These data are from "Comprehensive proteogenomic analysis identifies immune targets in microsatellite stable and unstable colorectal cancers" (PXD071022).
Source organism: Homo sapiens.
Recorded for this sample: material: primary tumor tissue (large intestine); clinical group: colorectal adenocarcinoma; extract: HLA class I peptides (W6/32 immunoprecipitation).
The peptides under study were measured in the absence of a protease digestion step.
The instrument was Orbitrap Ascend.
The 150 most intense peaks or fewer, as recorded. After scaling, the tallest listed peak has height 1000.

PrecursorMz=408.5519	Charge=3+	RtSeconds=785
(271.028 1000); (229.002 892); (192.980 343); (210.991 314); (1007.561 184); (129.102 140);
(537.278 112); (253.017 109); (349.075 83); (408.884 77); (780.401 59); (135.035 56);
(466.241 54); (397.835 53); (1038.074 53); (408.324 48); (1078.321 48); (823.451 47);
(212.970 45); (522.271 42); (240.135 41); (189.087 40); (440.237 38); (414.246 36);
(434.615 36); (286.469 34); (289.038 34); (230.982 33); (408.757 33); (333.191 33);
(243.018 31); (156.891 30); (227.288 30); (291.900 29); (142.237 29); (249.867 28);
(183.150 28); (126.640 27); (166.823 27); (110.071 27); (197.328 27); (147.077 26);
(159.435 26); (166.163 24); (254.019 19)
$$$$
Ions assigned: [(466.241, "y3+"), (537.278, "y4+"), (333.191, "y5++"), (780.401, "y6+"), (440.237, "y7++"), (1007.561, "y8+"), (189.087, "a2+")]
Potential peptides: {"SEKVDKAQRY": 0.90}
PTMs: none
Chemical formula: C52H86N16O18
Calculated monoisotopic mass: 1222.6306 Da
Precursor mass error: +2.7 ppm
Explained intensity: 12%
Backbone bonds with an ion: 6 of 9
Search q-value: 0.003